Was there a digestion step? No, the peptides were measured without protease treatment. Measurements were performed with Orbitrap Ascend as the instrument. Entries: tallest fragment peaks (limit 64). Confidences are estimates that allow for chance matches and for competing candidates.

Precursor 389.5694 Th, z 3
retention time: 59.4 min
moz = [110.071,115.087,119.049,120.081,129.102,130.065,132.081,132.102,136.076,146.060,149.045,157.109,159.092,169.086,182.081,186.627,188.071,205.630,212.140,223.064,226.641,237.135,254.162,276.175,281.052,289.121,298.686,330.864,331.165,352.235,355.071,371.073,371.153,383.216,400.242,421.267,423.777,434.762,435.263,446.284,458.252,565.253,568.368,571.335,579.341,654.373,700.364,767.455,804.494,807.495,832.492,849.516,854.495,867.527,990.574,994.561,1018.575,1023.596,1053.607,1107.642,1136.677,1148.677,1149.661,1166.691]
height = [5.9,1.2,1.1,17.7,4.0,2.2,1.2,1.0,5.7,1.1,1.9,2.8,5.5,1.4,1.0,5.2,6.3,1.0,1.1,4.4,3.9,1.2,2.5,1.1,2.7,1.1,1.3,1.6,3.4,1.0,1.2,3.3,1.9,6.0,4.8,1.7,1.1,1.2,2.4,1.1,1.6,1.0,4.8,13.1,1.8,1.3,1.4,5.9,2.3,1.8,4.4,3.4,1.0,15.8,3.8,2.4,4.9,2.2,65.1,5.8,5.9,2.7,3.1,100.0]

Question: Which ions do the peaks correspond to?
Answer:
132.102: y1 +L
571.335: y4 +PRW
767.455: y6 +PV
854.495: y7 +S
157.109: b2(2+) +RR
400.242: b3 +S
298.686: b5(2+) +PV
849.516: b7 +PR
383.216: b3-17
579.341: b5-17
832.492: b7-17
1018.575: b8-17
1166.691: prec
159.092: imm W

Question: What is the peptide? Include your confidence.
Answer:
1. RRSPVPRWL	firm, 99%